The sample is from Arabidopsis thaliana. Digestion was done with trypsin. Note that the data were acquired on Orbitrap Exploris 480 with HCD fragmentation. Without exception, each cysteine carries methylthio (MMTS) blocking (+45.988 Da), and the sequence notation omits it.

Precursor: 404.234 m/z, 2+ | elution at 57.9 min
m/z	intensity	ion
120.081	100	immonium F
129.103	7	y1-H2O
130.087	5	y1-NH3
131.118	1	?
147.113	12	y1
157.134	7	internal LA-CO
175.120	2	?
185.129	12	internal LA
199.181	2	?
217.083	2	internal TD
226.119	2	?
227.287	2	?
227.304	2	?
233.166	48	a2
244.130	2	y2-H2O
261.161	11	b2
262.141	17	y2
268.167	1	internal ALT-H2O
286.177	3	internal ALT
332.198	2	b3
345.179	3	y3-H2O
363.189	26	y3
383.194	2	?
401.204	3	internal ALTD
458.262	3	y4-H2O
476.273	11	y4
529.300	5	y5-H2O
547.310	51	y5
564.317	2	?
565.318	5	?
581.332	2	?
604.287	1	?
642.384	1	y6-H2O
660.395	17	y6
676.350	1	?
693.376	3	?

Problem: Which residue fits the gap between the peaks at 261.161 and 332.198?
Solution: It works out to 71.037, which fits alanine (A) (residue mass 71.037).

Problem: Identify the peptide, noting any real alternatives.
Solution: FLALTDK [almost certain, 99%]

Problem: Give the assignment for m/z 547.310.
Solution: m/z 547.310 represents y5, namely the last 5 residues (ALTDK), charge 1+.